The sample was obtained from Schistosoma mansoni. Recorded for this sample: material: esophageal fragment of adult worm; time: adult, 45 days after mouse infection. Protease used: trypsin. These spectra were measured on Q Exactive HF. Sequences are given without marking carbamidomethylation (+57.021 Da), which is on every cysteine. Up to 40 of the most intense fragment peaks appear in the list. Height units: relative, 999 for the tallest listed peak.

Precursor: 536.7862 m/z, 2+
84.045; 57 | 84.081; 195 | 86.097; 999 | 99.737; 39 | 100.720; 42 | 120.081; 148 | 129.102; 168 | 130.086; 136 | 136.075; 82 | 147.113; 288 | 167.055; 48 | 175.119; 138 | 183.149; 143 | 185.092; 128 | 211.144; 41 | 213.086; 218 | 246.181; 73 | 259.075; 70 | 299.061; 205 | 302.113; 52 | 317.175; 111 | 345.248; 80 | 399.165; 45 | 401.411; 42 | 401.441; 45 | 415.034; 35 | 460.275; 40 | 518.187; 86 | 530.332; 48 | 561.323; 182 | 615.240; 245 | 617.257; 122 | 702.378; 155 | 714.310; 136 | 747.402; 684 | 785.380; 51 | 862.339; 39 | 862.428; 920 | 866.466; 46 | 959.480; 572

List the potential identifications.
1. LPDWTDVVK [high, 99%]

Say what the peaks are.
- 86.097: imm. L/I
- 862.428: y(7)
- 747.402: y(6)
- 959.480: y(8)
- 147.113: y(1)
- 615.240: PDWTD internal
- 213.086: PD internal
- 84.081: imm. K-17
- 561.323: y(5)
- 129.102: y(1)-18
- 183.149: a(2)
- 130.086: y(1)-17
- 714.310: PDWTDV internal
- 185.092: PD-28 internal
- 518.187: DWTD internal
- 345.248: y(3)
- 246.181: y(2)
- 302.113: DW internal
- 399.165: PDW internal
- 211.144: b(2)
- 460.275: y(4)

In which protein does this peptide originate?
Small ribosomal subunit protein eS19 (G4VR71), residues 30 to 38 (not unique: other genes encoding it, 2).

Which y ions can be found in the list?
y1, y2, y3, y4, y5, y6, y7 and y8.

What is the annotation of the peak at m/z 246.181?
The signal at m/z 246.181 corresponds to y(2), namely the last 2 residues (VK), charge 1+.